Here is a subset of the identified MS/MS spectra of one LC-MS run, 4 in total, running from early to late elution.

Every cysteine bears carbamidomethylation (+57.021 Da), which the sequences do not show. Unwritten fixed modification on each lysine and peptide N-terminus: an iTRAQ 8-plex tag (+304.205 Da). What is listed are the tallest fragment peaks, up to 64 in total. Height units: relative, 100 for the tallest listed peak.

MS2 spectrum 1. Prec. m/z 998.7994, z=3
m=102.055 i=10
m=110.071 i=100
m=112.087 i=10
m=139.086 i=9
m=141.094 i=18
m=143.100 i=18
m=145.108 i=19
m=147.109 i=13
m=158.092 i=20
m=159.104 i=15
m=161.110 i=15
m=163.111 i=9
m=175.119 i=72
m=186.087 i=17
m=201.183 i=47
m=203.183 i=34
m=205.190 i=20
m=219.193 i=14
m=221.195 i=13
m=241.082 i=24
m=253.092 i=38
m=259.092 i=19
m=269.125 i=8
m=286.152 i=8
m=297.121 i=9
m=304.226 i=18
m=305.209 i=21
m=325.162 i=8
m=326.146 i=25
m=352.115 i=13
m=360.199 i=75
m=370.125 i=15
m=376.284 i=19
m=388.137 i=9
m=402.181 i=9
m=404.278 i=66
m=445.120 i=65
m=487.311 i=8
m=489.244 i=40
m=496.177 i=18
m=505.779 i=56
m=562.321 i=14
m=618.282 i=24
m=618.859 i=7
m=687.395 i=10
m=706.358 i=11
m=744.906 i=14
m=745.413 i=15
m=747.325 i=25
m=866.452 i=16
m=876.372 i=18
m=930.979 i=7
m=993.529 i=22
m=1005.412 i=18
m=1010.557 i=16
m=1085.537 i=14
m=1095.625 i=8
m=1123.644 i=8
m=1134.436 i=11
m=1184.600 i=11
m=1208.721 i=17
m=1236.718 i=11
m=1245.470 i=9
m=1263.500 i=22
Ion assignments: 110.071 immonium H | 360.199 y3 | 175.119 y1 | 404.278 b1 | 505.779 b6++ | 489.244 y4 | 253.092 internal HD | 747.325 y6 | 618.282 y5 | 241.082 internal EE-H2O | 1263.500 y10 | 993.529 b6-NH3 | 305.209 whole tag | 158.092 y1-NH3 | 259.092 internal EE | 376.284 a1 | 1005.412 y8 | 496.177 internal HDQD | 876.372 y7 | 1208.721 a8 | 186.087 internal GQ | 1010.557 b6 | 866.452 b12++ | 370.125 internal EEE-H2O | 745.413 b10++ isotope | 744.906 b10++ | 562.321 b7++ | 1134.436 y9 | 1236.718 b8 | 102.055 immonium E | 112.087 immonium R-NH3 | 687.395 b9++ | 1245.470 y10-H2O | 388.137 internal EEE | 286.152 y2-NH3 | 487.311 b2-H2O | 1123.644 b7 | 930.979 b13++ | 618.859 b8++
Suggested sequence: VTSFRDLIHDQDEEEEEEEGQR
Estimated probability: 99%
Other contenders: nothing close
Calculated mass: 2993.3793 Da; Measured neutral mass: 2993.376 Da

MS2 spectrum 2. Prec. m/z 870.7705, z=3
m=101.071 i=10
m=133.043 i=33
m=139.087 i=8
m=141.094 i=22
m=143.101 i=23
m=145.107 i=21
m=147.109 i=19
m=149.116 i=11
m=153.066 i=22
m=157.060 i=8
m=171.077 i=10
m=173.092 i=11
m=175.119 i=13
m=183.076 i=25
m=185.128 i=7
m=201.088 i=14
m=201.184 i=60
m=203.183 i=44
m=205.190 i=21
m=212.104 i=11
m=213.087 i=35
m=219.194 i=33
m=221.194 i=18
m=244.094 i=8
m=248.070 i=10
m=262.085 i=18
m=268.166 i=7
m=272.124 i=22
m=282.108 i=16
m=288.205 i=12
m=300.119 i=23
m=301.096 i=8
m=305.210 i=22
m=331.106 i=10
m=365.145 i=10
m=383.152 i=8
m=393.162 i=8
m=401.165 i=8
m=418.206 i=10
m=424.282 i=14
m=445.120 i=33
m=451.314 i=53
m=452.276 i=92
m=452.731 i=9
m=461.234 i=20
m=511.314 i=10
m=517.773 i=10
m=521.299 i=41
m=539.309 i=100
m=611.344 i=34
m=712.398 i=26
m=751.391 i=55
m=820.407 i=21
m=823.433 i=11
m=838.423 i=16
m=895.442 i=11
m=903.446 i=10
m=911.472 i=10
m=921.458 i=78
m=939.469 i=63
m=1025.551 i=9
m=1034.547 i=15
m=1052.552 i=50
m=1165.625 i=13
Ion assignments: 539.309 b2 | 452.276 b1 | 921.458 b6-H2O | 939.469 b6 | 751.391 b4 | 451.314 y1 | 1052.552 b7 | 521.299 b2-H2O | 213.087 internal PD | 611.344 y2 | 133.043 immonium C(cam) | 712.398 y3 | 300.119 internal SPD | 305.210 whole tag | 820.407 b5-H2O | 262.085 internal TC | 282.108 internal SPD-H2O | 838.423 b5 | 1034.547 b7-H2O | 424.282 a1 | 1165.625 b8 | 173.092 internal AT | 823.433 y4-NH3 | 511.314 a2 | 911.472 a6 | 248.070 internal CS | 101.071 immonium Q | 244.094 internal DQ | 401.165 internal PDST | 185.128 internal LA
Suggested sequence: FSPDSTLLATCSADQTCK
Estimated probability: 99%
Other contenders: nothing close
Calculated mass: 2609.2927 Da; Measured neutral mass: 2609.290 Da

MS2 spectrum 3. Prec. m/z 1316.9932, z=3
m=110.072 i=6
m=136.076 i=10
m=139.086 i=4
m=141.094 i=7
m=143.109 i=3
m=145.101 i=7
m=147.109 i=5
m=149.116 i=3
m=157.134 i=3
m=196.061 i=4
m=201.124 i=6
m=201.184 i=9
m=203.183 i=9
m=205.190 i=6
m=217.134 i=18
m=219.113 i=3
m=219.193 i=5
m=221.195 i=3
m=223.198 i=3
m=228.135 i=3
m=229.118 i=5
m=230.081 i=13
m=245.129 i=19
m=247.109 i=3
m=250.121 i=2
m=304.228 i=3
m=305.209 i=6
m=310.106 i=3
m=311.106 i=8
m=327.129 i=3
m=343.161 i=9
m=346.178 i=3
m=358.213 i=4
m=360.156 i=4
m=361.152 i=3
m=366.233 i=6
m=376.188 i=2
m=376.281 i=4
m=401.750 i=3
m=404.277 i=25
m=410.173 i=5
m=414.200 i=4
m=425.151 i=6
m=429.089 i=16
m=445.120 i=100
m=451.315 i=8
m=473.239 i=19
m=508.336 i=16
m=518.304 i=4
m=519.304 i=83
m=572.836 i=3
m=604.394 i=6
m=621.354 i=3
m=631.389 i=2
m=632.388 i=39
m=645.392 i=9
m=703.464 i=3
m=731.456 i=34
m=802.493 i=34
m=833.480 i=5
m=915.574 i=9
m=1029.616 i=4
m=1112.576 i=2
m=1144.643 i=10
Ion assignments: 519.304 b2 | 632.388 b3 | 731.456 b4 | 802.493 b5 | 404.277 b1 | 473.239 internal DPFI | 245.129 internal PF | 217.134 internal PF-CO | 508.336 y2 | 136.076 immonium Y | 1144.643 b8 | 343.161 internal IND | 915.574 b6 | 645.392 y3 | 311.106 internal YM[Oxidation] | 451.315 y1 | 201.124 internal DI-CO | 425.151 internal NYM[Oxidation] | 110.072 immonium H | 604.394 a3 | 305.209 whole tag | 833.480 y5 | 410.173 internal YM[Oxidation]V | 229.118 internal DI | 376.281 a1 | 360.156 internal DPF | 414.200 internal AIND | 1029.616 b7 | 358.213 internal PFI | 703.464 a4 | 219.113 internal M[Oxidation]V-CO | 247.109 internal M[Oxidation]V | 228.135 internal IN | 327.129 internal NDP | 376.188 internal FID
Suggested sequence: VDIVAINDPFIDLNYM[Oxidation]VYM[Oxidation]FQYDSTHGK
Estimated probability: 90%
Other contenders: nothing close
Calculated mass: 3947.9575 Da; Measured neutral mass: 3947.958 Da

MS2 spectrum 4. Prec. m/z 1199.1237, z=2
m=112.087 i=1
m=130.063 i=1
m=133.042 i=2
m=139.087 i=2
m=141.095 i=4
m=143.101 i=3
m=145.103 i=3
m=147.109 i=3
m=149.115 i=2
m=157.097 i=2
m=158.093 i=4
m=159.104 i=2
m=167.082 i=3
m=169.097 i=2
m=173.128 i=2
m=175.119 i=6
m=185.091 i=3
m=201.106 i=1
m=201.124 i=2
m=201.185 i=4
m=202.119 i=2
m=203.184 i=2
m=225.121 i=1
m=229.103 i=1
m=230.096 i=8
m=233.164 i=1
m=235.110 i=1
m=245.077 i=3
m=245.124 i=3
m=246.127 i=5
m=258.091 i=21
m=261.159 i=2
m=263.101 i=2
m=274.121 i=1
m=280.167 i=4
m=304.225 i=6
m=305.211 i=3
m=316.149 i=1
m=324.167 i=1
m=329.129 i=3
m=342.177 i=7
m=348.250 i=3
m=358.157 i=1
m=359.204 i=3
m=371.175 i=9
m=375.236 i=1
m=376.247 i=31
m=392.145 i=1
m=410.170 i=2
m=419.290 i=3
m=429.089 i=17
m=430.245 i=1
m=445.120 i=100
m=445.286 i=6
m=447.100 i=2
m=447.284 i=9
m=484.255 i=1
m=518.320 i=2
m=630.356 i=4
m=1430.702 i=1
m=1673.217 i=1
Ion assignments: 376.247 b1 | 447.284 b2 | 371.175 internal PCI | 342.177 y3-NH3 | 175.119 y1 | 630.356 y6 | 158.093 y1-NH3 | 329.129 internal APC | 359.204 y3 | 245.124 y2-NH3 | 305.211 whole tag | 348.250 a1 | 419.290 a2 | 518.320 b3 | 410.170 internal FFD | 133.042 immonium C(cam) | 112.087 immonium R-NH3 | 392.145 internal FDE | 484.255 internal PCII | 358.157 internal DEL | 316.149 internal LDS | 430.245 y4
Suggested sequence: AAAPCIIFFDELDSLAPSR
Estimated probability: 90%
Other contenders: nothing close
Calculated mass: 2396.2353 Da; Measured neutral mass: 2396.233 Da

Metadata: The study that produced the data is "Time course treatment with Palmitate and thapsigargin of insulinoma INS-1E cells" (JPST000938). The sample under study is from Rattus rattus. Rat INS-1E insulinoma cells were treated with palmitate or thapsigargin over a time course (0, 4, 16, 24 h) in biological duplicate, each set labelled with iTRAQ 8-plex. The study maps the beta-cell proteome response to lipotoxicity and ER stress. Conditions of this sample: material: INS-1E insulinoma cells; strain: INS-1E. Enzyme: trypsin. These are HCD spectra acquired on LTQ Orbitrap Velos.